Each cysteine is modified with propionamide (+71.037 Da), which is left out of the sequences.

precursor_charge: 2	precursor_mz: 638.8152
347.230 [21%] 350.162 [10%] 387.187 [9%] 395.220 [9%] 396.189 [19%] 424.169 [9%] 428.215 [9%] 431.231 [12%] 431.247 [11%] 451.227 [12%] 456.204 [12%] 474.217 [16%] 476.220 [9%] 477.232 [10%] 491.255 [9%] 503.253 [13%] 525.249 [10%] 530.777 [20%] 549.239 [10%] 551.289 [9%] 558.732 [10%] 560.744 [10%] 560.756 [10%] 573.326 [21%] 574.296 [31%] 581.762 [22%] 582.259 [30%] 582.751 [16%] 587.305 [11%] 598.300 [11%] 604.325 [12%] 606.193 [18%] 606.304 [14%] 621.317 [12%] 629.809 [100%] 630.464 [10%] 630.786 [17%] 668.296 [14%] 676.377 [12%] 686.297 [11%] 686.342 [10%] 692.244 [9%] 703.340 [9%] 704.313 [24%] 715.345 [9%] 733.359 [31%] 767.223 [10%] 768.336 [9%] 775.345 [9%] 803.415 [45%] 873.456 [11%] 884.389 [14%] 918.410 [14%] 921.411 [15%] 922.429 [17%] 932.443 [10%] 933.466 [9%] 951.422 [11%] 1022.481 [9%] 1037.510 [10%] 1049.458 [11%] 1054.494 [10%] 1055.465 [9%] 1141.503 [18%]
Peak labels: 347.230 y3; 573.326 y5; 803.415 y7; 932.443 y8; 530.777 y9(2+); 574.296 y10(2+); 474.217 b4; 704.313 b6; 456.204 b4-H2O; 686.297 b6-H2O; 629.809 prec-H2O(2+); 387.187 internal KEE
Likeliest peptide: ESKEETPEVTK (very high)
Mods: none; Chemical formula: C53H89N13O23; Calculated monoisotopic mass: 1275.6194 Da; Precursor mass error: -2.8 ppm; Intensity explained: 33%; Backbone bonds with an ion: 6 of 10; Protein: Microtubule-associated protein 1B (MAP1B, P46821); Residues: 560-570; Taxon: Homo sapiens; Observed mass: 1275.616 Da; Order not fixed by the main ion series: E5-T6, P7-E8, V9-K11

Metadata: The biological source of the sample is Homo sapiens. Sample details: material: cerebral cortex; clinical group: chronic traumatic encephalopathy; extract: sarkosyl-insoluble fraction. Digestion: trypsin. Acquired on timsTOF Pro.